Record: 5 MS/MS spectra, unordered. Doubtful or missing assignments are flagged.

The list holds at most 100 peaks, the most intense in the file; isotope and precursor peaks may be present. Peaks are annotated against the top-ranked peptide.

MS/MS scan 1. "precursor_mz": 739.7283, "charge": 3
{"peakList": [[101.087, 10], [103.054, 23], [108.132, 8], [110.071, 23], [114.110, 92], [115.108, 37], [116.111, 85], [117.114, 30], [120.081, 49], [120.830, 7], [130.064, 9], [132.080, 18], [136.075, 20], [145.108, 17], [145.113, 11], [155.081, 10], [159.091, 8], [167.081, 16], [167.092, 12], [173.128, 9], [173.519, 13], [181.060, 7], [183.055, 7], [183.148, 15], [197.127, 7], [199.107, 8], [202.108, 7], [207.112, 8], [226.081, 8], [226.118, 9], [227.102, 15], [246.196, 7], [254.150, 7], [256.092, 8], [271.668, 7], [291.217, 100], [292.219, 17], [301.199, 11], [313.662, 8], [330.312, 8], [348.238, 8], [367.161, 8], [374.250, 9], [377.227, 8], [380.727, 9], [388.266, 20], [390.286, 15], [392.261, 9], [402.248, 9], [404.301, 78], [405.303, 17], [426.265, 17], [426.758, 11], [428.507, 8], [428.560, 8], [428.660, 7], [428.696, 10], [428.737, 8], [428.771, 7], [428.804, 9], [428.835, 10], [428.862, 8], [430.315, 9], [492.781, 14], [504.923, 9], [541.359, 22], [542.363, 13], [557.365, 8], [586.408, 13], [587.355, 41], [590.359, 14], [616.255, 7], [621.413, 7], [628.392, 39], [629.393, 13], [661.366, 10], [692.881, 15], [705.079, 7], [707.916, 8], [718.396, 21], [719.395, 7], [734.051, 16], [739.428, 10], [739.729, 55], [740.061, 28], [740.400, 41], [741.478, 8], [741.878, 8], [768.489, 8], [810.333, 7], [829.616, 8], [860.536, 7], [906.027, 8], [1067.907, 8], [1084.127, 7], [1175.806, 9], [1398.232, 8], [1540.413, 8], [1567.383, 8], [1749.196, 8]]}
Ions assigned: 291.217 y1 | 404.301 y2 | 541.359 y3 | 628.392 y4 | 741.478 y5 | 492.781 y7^2+ | 692.881 y11^2+ | 587.355 b4 | 718.396 b5 | 426.265 y6-18^2+ | 426.758 y6-17^2+ | 430.315 a3 | 734.051 p-17^3+ | 739.729 p^3+ | 110.071 imm H | 114.110 reporter | 115.108 reporter | 116.111 reporter | 117.114 reporter | 292.219 y1 M+1 | 405.303 y2 M+1 | 542.363 y3 M+1 | 629.393 y4 M+1 | 719.395 b5 M+1 | 740.061 p^3+ M+1 | 740.400 p^3+ M+2
Proposed sequence: [iTRAQ4plex]-ISIEMN[Deamidated]GTLEDQLSHLK[iTRAQ4plex]
ID confidence: fairly high
Elemental formula: C90[13C]6H161N23[15N]2O32S
Explained intensity: 53%

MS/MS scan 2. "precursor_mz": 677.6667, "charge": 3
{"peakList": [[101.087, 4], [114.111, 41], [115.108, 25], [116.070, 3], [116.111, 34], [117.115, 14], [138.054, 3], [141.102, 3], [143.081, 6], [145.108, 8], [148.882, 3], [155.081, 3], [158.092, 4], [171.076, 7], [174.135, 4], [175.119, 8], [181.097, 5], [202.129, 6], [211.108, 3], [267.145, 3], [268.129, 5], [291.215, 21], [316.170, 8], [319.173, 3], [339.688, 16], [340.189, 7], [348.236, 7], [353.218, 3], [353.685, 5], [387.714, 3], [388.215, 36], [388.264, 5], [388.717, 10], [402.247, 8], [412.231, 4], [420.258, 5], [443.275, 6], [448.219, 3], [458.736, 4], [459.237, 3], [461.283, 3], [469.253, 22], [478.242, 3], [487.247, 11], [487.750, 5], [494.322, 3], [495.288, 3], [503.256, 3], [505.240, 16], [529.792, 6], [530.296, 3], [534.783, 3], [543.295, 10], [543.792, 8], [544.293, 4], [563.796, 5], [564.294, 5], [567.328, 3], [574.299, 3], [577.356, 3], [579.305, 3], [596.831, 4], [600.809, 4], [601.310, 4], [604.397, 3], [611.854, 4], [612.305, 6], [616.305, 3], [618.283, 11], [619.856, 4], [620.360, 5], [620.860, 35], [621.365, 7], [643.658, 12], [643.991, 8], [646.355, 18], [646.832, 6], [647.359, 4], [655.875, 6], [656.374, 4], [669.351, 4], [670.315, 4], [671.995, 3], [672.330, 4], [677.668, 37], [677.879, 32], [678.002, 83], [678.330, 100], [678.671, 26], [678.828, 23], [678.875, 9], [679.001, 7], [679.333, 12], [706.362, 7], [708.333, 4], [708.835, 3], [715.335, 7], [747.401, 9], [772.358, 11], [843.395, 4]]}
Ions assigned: 175.119 y1 | 503.256 y4 | 543.295 y9^2+ | 600.809 y10^2+ | 708.333 b10^2+ | 158.092 y1-17 | 534.783 y9-17^2+ | 671.995 p-17^3+ | 677.668 p^3+ | 145.108 cleaved tag | 114.111 reporter | 115.108 reporter | 116.111 reporter | 117.115 reporter | 543.792 y9^2+ M+1 | 544.293 y9^2+ M+2 | 601.310 y10^2+ M+1 | 672.330 p-17^3+ M+1 | 678.002 p^3+ M+1 | 708.835 b10^2+ M+1
Proposed sequence: [iTRAQ4plex]-LEE[Carbamidomethyl]EEDRGQQLQAER
ID confidence: very low
Competing matches: [iTRAQ4plex]-LE[Carbamidomethyl]EEEDRGQQLQAER - very low
Same sequence; the site is what is uncertain.

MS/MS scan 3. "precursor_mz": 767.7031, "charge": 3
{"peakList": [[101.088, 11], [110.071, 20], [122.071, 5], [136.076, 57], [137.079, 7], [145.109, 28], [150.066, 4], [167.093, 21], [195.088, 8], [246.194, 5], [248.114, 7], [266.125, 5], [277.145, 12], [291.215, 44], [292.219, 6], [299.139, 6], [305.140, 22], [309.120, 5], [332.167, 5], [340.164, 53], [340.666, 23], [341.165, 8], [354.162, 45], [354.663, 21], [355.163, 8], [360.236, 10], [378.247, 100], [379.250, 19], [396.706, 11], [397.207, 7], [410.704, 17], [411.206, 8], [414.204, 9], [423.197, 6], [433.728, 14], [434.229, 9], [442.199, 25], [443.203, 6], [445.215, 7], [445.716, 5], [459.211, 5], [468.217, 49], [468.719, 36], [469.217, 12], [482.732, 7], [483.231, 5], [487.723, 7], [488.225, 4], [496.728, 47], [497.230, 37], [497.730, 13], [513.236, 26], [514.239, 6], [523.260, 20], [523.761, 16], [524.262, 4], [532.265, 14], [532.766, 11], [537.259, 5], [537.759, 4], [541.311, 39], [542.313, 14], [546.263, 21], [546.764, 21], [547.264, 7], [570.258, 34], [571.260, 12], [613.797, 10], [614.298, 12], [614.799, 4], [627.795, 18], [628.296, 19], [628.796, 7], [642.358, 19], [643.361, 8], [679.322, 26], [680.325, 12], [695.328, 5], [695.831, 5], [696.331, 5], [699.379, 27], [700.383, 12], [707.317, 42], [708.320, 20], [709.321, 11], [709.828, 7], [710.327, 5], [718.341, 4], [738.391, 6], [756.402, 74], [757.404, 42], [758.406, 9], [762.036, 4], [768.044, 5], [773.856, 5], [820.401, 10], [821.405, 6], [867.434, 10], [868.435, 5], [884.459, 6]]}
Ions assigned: 291.215 y1 | 378.247 y2 | 541.311 y3 | 642.358 y4 | 699.379 y5 | 756.402 y6 | 884.459 y7 | 305.140 b1 | 442.199 b2 | 513.236 b3 | 570.258 b4 | 707.317 b5 | 354.162 b5^2+ | 820.401 b6 | 410.704 b6^2+ | 468.217 b7^2+ | 496.728 b8^2+ | 546.263 b9^2+ | 627.795 b10^2+ | 360.236 y2-18 | 738.391 y6-18 | 867.434 y7-17 | 433.728 y7-18^2+ | 248.114 b3-18^2+ | 459.211 b7-18^2+ | 487.723 b8-18^2+ | 537.259 b9-18^2+ | 277.145 a1 | 414.204 a2 | 679.322 a5 | 762.036 p-17^3+ | 167.093 internal-GH-28 | 195.088 internal-GH | 266.125 internal-HAG | 423.197 internal-GHLN[Deamidated] | 110.071 imm H | 136.076 imm Y | 145.109 cleaved tag | 137.079 imm Y M+1 | 292.219 y1 M+1 | 354.663 b5^2+ M+1 | 355.163 b5^2+ M+2 | 379.250 y2 M+1 | 411.206 b6^2+ M+1 | 434.229 y7-18^2+ M+1 | 443.203 b2 M+1 | 468.719 b7^2+ M+1 | 469.217 b7^2+ M+2 | 488.225 b8-18^2+ M+1 | 497.230 b8^2+ M+1 | 497.730 b8^2+ M+2 | 514.239 b3 M+1 | 537.759 b9-18^2+ M+1 | 542.313 y3 M+1 | 546.764 b9^2+ M+1 | 547.264 b9^2+ M+2 | 571.260 b4 M+1 | 628.296 b10^2+ M+1 | 628.796 b10^2+ M+2 | 643.361 y4 M+1 | 680.325 a5 M+1 | 700.383 y5 M+1 | 708.320 b5 M+1 | 709.321 b5 M+2 | 710.327 b5 M+3 | 757.404 y6 M+1 | 758.406 y6 M+2 | 821.405 b6 M+1 | 868.435 y7-17 M+1
Proposed sequence: [iTRAQ4plex]-C[Carbamidomethyl]HAGHLN[Deamidated]GVYYQGGTYSK[iTRAQ4plex]
ID confidence: high
Elemental formula: C96[13C]6H149N27[15N]2O30S
Explained intensity: 82%

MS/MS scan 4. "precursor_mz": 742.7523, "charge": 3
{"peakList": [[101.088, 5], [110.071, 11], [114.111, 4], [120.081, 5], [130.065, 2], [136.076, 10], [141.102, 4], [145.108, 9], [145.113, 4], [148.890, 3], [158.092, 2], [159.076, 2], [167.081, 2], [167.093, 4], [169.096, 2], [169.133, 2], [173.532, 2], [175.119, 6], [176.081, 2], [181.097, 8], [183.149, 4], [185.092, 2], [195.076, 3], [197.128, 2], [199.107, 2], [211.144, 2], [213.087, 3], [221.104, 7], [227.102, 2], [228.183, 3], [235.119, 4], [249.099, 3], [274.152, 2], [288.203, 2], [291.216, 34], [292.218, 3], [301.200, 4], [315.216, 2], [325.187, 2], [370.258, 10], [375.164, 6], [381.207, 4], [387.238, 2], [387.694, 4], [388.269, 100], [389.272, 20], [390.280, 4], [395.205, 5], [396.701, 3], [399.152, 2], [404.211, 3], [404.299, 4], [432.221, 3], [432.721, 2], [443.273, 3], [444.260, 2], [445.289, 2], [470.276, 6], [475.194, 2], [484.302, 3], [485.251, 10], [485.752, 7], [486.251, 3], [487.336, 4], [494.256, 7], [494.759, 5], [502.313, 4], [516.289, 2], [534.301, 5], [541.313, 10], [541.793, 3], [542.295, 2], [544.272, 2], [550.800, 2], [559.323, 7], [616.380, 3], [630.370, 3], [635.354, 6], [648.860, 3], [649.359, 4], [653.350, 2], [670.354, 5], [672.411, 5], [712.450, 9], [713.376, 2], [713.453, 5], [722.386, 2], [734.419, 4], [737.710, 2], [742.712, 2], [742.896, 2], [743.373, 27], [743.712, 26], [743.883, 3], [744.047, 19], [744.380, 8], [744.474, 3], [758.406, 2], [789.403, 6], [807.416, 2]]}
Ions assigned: 291.216 y1 | 388.269 y2 | 502.313 y3 | 712.450 y5 | 315.216 b2 | 541.313 b4 | 670.354 b5 | 807.416 b6 | 404.211 b6^2+ | 494.256 b8^2+ | 550.800 b9^2+ | 722.386 b12^2+ | 370.258 y2-18 | 484.302 y3-18 | 789.403 b6-18 | 395.205 b6-18^2+ | 485.251 b8-18^2+ | 541.793 b9-18^2+ | 648.860 b11-18^2+ | 713.376 b12-18^2+ | 141.102 internal-AP-28 | 169.096 internal-AP | 169.133 internal-T[Dehydrated]L-28 | 181.097 internal-PT[Dehydrated] | 183.149 internal-PL-28 | 197.128 internal-T[Dehydrated]L | 199.107 internal-PE-28 | 211.144 internal-PL | 227.102 internal-PE | 235.119 internal-HP | 325.187 internal-PLN | 110.071 imm H | 114.111 reporter | 292.218 y1 M+1 | 389.272 y2 M+1 | 485.752 b8-18^2+ M+1 | 486.251 b8-18^2+ M+2 | 494.759 b8^2+ M+1 | 542.295 b9-18^2+ M+1 | 649.359 b11-18^2+ M+1 | 713.453 y5 M+1
Proposed sequence: [iTRAQ4plex]-VAPEEHPT[Dehydrated]LLTEAPLNPK[iTRAQ4plex]
ID confidence: medium

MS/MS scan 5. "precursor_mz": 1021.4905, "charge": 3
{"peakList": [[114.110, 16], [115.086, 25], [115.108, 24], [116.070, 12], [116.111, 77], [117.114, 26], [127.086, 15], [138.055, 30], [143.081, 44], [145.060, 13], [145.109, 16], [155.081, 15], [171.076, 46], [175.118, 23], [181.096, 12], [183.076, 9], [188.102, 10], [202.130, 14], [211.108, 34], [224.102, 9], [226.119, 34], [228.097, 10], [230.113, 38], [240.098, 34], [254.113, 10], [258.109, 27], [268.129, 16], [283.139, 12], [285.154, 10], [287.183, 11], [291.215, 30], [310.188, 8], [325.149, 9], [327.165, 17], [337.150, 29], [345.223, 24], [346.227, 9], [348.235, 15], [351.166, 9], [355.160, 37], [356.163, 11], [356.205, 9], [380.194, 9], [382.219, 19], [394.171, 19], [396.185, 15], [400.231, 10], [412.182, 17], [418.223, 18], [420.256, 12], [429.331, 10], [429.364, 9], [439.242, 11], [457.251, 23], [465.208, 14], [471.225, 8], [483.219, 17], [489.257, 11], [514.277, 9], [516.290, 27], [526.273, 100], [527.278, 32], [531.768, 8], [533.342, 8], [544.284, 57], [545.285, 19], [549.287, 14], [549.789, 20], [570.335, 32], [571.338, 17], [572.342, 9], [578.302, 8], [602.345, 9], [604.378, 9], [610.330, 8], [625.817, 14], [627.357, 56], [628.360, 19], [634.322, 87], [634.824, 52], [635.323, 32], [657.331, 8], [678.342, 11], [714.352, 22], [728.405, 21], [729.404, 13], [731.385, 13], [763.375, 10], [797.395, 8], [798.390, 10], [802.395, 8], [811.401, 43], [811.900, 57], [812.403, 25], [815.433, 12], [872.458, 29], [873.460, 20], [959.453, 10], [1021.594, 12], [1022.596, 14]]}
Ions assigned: 175.118 y1 | 345.223 y3 | 570.335 y5 | 627.357 y6 | 728.405 y7 | 815.433 y8 | 872.458 y9 | 549.287 y11^2+ | 634.322 y13^2+ | 811.401 y17^2+ | 202.130 b1 | 400.231 b3 | 457.251 b4 | 544.284 b5 | 657.331 b6 | 714.352 b7 | 959.453 b10 | 610.330 y6-17 | 802.395 y17-18^2+ | 382.219 b3-18 | 439.242 b4-18 | 526.273 b5-18 | 797.395 b8-18 | 516.290 a5 | 226.119 internal-AGP | 240.098 internal-GSP[Oxidation]-18 | 258.109 internal-GSP[Oxidation] | 268.129 internal-GPP[Oxidation] | 283.139 internal-GPQ | 325.149 internal-GPP[Oxidation]G | 355.160 internal-SGPP[Oxidation] | 396.185 internal-P[Oxidation]GPQ | 483.219 internal-PP[Oxidation]GSAG | 145.109 cleaved tag | 114.110 reporter | 115.108 reporter | 116.111 reporter | 117.114 reporter | 346.227 y3 M+1 | 356.163 internal-SGPP[Oxidation] M+1 | 527.278 b5-18 M+1 | 545.285 b5 M+1 | 571.338 y5 M+1 | 572.342 y5 M+2 | 628.360 y6 M+1 | 634.824 y13^2+ M+1 | 635.323 y13^2+ M+2 | 729.404 y7 M+1 | 811.900 y17^2+ M+1 | 812.403 y17^2+ M+2 | 873.460 y9 M+1
Proposed sequence: [iTRAQ4plex]-GPTGSP[Oxidation]GTSGPP[Oxidation]GSAGPP[Oxidation]GSP[Oxidation]GPQGSTGPQGIR
ID confidence: medium

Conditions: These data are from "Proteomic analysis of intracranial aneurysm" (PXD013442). Organism of origin: Homo sapiens. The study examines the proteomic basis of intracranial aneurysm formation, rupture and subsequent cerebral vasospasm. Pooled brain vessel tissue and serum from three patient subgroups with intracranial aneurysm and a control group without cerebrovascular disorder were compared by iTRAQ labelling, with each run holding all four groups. Pooled tissue disrupted in liquid nitrogen, lysed in 0.5% SDS/100 mM TEAB, BCA assay; serum pooled and depleted with MARS-14 column; iTRAQ labelling; LC-MS/MS on LTQ Orbitrap. Conditions of this sample: material: brain vessel tissue; groups in itraq mix: control and three intracranial aneurysm subgroups (pooled). The protease used was trypsin. Acquisition details: instrument LTQ Orbitrap, fragmentation HCD.